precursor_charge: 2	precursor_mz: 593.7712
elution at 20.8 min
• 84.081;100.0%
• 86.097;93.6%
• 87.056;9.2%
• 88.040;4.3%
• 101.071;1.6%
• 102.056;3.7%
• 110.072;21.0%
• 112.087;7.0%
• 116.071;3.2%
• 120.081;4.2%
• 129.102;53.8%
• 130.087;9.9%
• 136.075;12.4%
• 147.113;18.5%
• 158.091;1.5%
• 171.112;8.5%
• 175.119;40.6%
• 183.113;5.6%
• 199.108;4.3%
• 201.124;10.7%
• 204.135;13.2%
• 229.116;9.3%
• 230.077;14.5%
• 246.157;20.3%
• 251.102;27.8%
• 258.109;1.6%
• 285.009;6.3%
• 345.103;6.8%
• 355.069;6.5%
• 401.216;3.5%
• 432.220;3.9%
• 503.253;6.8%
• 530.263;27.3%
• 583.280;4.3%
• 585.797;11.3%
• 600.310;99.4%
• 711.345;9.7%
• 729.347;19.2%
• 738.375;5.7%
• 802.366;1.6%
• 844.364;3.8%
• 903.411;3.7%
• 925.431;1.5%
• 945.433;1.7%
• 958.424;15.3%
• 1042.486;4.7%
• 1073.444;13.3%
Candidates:
1. IDNDEPAGEAR	very strong, 99%
Molecular formula: C47H75N15O21 | Error: +1.4 ppm | Bond coverage: 9 of 10 | Measured neutral mass: 1185.528 Da
Identified fragments: 86.10 is imm(L/I) | 87.06 is imm(N) | 88.04 is imm(D) | 102.06 is imm(E) | 112.09 is imm(R-NH3) | 158.09 is y1-NH3 | 175.12 is y1 | 201.12 is a2 | 229.12 is b2 | 230.08 is DN internal | 246.16 is y2 | 258.11 is AGE internal | 345.10 is DND internal | 432.22 is y4 | 503.25 is y5 | 583.28 is y6-NH3 | 600.31 is y6 | 711.35 is y7-H2O | 729.35 is y7 | 844.36 is y8 | 958.42 is y9 | 1073.44 is y10

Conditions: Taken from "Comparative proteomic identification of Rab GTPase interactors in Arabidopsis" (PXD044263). The analysed material came from Arabidopsis thaliana. Conditions of this sample: strain: Col-0; material: roots; treatment: naphthyl acetic acid; dose: 5 µM; time: 3 days after treatment (17 days growth); medium: 0.3x Murashige and Skoog, 1% sucrose, liquid; extract: anti-GFP co-immunoprecipitation of crosslinked microsomes. Enzyme: trypsin. What were the spectra measured on? Q Exactive.